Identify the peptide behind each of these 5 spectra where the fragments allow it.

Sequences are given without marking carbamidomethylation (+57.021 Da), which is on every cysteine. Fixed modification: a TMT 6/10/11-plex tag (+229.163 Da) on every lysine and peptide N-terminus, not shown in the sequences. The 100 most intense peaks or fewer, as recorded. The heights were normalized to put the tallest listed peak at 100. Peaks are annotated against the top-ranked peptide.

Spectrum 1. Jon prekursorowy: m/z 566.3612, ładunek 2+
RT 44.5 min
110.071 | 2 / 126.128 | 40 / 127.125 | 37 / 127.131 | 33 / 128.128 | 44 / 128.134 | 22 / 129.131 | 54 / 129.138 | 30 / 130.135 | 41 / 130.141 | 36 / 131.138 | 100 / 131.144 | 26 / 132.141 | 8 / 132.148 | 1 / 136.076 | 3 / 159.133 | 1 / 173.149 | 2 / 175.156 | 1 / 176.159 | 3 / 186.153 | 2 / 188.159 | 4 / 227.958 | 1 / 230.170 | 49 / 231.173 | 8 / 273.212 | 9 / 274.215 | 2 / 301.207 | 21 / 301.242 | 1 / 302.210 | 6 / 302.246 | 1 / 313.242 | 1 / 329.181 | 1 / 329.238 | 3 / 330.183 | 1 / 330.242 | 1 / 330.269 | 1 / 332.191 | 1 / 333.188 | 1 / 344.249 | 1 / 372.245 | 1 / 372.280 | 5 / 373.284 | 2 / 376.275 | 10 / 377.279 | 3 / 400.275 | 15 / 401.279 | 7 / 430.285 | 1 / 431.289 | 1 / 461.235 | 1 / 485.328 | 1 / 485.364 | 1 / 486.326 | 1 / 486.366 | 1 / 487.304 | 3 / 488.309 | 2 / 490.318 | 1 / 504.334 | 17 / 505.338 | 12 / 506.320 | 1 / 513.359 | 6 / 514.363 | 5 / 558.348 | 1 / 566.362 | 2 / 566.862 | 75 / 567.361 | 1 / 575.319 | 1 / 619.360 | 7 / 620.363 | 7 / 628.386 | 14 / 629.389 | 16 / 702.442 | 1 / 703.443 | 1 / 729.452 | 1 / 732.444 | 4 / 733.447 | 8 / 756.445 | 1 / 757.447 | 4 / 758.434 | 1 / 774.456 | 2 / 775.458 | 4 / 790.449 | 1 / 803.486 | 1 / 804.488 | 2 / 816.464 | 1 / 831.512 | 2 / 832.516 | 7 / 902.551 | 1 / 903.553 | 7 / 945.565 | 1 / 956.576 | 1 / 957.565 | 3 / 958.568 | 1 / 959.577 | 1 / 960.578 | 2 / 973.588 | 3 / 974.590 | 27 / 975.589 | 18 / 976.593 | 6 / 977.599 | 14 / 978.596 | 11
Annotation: 126.13: tag reporter | 127.13: tag reporter | 127.13: tag reporter | 128.13: tag reporter | 128.13: tag reporter | 129.13: tag reporter | 129.14: tag reporter | 130.14: tag reporter | 130.14: tag reporter | 131.14: tag reporter | 131.14: tag reporter | 132.14: tag reporter iso1 | 132.15: tag reporter iso1 | 230.17: tag ion | 231.17: tag ion iso1 | 273.21: a(1) | 274.22: a(1) iso1 | 301.21: b(1) | 302.21: b(1) iso1 | 344.25: a(2) | 372.25: b(2) | 376.28: y(1) | 377.28: y(1) iso1 | 485.33: b(3) | 487.30: y(2)-H2O | 558.35: y(3)-H2O | 566.36: p++ | 756.45: b(6) | 831.51: y(6)
Top candidate: AALAAEK
P(correct): 0.60
Other candidates: something else, probability 0.40

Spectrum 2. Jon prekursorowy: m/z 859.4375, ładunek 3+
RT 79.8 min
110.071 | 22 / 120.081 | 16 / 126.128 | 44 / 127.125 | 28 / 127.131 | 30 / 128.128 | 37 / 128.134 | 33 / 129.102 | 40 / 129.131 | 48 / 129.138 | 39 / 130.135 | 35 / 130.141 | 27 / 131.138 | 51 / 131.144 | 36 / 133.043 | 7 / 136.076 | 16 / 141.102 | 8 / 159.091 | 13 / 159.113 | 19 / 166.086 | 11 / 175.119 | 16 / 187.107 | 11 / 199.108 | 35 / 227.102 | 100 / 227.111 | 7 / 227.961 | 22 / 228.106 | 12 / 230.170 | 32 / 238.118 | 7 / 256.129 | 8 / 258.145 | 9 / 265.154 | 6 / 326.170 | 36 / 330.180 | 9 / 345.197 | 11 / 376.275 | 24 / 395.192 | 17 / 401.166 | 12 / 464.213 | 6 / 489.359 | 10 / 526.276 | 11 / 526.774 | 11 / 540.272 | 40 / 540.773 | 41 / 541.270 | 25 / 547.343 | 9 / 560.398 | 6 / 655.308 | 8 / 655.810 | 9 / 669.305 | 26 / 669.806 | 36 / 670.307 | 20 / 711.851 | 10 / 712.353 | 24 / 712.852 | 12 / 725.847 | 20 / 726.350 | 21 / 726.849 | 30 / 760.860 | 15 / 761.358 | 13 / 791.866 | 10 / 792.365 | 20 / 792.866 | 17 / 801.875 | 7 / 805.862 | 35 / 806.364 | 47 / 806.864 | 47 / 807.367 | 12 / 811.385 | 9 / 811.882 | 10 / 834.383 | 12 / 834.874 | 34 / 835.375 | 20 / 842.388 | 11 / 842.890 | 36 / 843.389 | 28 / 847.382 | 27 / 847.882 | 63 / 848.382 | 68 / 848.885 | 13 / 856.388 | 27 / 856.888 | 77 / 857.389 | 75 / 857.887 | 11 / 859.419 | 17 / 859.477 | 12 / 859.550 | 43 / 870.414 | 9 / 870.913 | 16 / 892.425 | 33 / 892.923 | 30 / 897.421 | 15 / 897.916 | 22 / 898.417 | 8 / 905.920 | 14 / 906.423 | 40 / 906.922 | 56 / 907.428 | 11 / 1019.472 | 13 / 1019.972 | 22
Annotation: none made
Top candidate: no confident match

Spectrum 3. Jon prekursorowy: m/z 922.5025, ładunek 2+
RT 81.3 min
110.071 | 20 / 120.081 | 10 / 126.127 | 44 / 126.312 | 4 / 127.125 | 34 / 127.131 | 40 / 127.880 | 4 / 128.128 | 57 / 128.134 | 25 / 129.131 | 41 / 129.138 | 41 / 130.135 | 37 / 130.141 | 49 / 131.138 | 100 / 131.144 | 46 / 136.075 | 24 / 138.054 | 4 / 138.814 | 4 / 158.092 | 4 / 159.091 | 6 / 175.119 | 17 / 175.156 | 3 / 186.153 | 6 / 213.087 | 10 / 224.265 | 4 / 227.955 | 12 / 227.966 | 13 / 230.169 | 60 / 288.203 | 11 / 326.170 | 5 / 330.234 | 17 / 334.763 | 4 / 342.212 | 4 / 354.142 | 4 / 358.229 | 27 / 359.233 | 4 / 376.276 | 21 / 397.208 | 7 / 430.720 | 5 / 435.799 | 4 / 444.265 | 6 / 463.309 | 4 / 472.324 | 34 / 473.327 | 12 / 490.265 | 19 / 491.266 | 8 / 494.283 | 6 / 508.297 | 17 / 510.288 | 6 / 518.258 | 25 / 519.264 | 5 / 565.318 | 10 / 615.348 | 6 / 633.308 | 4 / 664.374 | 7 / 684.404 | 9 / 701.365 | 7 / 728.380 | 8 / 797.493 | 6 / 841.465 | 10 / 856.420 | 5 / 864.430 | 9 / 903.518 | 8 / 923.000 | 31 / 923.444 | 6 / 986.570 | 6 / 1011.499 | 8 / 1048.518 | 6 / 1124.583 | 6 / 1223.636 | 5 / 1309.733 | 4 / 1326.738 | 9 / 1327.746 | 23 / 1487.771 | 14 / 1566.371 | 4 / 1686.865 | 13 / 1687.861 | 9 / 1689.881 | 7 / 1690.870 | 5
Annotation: 120.08: immonium F | 126.13: tag reporter | 127.13: tag reporter | 127.13: tag reporter | 128.13: tag reporter | 128.13: tag reporter | 129.13: tag reporter | 129.14: tag reporter | 130.14: tag reporter | 130.14: tag reporter | 131.14: tag reporter | 131.14: tag reporter | 158.09: y(1)-NH3 | 175.12: y(1) | 230.17: tag ion | 288.20: y(2) | 326.17: LPD internal | 330.23: a(1) | 342.21: y(3)-NH3 | 358.23: b(1) | 359.23: b(1) iso1 | 397.21: PDLA internal | 472.32: y(4) | 473.33: y(4) iso1 | 490.27: a(2) | 491.27: a(2) iso1 | 510.29: PDLAL internal | 518.26: b(2) | 519.26: b(2) iso1 | 615.35: y(11)++ | 684.40: y(6) | 797.49: y(7) | 1326.74: y(12)
Top candidate: QCPPFSTLPDLALR
P(correct): 0.95
Monoisotopic mass: 1842.9865 Da
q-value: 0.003

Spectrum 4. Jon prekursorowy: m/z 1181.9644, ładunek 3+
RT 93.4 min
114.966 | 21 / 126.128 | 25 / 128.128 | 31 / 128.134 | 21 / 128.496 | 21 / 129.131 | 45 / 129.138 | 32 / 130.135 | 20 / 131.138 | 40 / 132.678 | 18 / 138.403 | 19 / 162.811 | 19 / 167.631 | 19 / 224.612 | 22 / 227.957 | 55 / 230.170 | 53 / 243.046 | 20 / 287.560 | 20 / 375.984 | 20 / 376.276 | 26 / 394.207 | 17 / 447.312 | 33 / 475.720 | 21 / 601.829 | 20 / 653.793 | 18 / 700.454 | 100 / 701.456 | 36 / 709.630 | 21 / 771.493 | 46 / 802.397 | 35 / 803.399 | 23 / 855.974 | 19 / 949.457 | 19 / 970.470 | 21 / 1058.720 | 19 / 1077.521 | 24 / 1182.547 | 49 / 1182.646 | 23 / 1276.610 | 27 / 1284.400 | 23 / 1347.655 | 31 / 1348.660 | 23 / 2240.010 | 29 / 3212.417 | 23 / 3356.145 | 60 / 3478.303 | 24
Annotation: 126.13: tag reporter | 128.13: tag reporter | 128.13: tag reporter | 129.13: tag reporter | 129.14: tag reporter | 130.14: tag reporter | 131.14: tag reporter | 230.17: tag ion | 376.28: y(1) | 447.31: y(2) | 700.45: y(5) | 701.46: y(5) iso1 | 771.49: y(6) | 802.40: b(5) | 803.40: b(5) iso1 | 949.46: b(6) | 1077.52: b(7) | 1276.61: b(9) | 1347.66: b(10) | 1348.66: b(10) iso1
Top candidate: SCPLDFQAQAPNCISLDGIEITLAPGVAK
P(correct): 0.90
Monoisotopic mass: 3542.8519 Da
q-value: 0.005

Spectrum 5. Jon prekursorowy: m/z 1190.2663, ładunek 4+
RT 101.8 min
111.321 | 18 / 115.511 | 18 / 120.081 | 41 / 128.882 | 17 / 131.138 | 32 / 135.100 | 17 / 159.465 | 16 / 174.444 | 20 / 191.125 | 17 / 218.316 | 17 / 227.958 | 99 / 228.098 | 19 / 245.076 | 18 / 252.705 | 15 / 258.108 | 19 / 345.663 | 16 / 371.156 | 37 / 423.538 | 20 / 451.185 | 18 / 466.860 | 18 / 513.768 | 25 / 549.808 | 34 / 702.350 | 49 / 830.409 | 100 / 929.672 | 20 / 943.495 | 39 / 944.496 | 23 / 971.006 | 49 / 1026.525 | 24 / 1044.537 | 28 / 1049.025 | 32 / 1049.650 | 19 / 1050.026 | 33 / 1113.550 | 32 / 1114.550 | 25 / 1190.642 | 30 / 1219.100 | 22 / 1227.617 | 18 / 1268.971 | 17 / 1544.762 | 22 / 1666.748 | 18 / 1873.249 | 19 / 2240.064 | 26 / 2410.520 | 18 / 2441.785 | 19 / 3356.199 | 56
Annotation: none made
Top candidate: no peptide assigned

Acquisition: The sample was prepared from Drosophila melanogaster. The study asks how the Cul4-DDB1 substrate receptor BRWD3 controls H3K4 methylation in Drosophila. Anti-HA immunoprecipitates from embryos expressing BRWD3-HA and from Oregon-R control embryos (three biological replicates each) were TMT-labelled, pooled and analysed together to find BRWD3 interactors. Recorded for this sample: material: embryos; time: 18-24 h after egg laying; extract: anti-HA immunoprecipitation; mixed conditions: BRWD3-HA IP and Oregon-R control IP, 3 replicates each. enzyme=trypsin. Instrument used: Orbitrap Fusion. Fragmentation used: HCD.